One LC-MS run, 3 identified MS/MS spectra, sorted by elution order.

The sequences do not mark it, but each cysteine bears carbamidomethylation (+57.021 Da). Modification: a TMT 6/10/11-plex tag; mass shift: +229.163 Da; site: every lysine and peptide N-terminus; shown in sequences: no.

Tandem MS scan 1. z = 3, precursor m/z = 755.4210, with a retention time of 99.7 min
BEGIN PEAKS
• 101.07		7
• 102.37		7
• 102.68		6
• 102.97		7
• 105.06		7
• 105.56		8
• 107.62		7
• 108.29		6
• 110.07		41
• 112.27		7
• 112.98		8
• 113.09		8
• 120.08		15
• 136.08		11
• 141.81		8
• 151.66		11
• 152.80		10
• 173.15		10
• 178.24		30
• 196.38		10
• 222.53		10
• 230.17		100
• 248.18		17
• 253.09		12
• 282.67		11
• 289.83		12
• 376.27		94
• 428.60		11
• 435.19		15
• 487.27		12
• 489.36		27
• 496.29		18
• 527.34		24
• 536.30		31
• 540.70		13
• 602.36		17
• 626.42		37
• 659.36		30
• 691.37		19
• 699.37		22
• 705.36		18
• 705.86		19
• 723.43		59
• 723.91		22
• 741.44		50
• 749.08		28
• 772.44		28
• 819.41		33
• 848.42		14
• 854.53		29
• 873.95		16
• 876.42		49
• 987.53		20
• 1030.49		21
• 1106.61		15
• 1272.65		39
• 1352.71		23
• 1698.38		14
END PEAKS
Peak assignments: 376.27: y1 +K, 489.36: y2 +I, 626.42: y3 +H, 741.44: y4 +D, 854.53: y5 +L, 496.29: y6²⁺ +H, 1106.61: y7 +D, 487.27: b2 +QE, 659.36: b4 +AT, 772.44: b5 +L, 987.53: b7 +SQ, 1272.65: b10 +VAD, 705.36: b11²⁺ +H, 819.41: b13²⁺ +LD, 723.43: y4-H2O, 749.08: prec-H2O³⁺, 253.09: internal DH, 101.07: immonium Q, 110.07: immonium H, 230.17: intact tag, 705.86: b11²⁺ iso1
Candidate: QEATLSQVADHLDHIK picked at isotope +1
Posterior probability: 99%

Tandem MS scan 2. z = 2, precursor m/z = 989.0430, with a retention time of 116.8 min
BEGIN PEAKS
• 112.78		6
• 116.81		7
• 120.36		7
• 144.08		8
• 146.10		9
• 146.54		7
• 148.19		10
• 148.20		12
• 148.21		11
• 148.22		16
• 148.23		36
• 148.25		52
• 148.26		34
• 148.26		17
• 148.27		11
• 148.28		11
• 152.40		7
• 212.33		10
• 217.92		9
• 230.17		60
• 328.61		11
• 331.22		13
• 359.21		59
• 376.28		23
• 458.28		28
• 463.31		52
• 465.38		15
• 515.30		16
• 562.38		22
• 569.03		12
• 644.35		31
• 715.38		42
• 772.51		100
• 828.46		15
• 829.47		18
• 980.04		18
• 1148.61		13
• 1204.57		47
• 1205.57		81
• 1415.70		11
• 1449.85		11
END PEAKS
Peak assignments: 376.28: y1 +K, 463.31: y2 +S, 562.38: y3 +V, 772.51: y5 +PL, 1148.61: y8 +CTD, 359.21: b1 +E, 458.28: b2 +V, 515.30: b3 +G, 644.35: b4 +E, 715.38: b5 +A, 828.46: b6 +L, 1204.57: b9 +CTD, 331.22: a1, 230.17: intact tag, 829.47: b6 iso1, 1205.57: b9 iso1
Candidate: EVGEALCTDPLVSK picked at isotope +1
Posterior probability: 99%

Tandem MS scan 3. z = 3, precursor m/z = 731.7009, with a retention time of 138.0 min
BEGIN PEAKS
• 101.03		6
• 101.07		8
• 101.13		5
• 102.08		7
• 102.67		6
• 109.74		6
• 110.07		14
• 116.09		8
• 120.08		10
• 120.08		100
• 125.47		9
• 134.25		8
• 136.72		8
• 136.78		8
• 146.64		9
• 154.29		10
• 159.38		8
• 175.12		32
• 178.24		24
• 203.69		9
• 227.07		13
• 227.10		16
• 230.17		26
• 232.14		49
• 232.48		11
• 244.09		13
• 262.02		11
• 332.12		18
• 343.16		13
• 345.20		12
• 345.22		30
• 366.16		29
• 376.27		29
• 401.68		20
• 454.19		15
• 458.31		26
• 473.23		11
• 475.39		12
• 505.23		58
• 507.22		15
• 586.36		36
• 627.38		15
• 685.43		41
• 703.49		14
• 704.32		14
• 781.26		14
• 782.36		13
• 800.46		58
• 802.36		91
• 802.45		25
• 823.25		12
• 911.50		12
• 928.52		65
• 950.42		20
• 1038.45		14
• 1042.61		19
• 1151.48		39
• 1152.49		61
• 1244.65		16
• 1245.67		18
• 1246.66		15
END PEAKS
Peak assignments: 175.12: y1 +R, 232.14: y2 +G, 345.22: y3 +L, 458.31: y4 +I, 586.36: y5 +Q, 685.43: y6 +V, 800.46: y7 +D, 928.52: y8 +Q, 345.20: b1 +D, 505.23: b2 +C, 802.36: b5 +PEA, 1151.48: b8 +FSD, 227.10: internal PE, 244.09: internal QD, 343.16: internal QDV, 101.07: immonium Q, 120.08: immonium F, 230.17: intact tag, 1152.49: b8 iso1
Candidate: DCPEAFSDIQDVQILGR picked at isotope +1
Posterior probability: 99%

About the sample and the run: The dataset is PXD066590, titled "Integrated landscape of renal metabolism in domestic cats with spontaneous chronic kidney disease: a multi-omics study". The sample analysed here came from Felis catus. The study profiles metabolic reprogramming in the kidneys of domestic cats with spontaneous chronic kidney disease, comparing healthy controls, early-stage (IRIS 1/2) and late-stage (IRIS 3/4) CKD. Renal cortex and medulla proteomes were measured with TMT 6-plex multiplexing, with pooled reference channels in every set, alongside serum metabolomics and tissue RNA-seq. Conditions of this sample: material: kidney cortex. The peptides result from digestion with trypsin. The mass spectrometer was Orbitrap Fusion Lumos.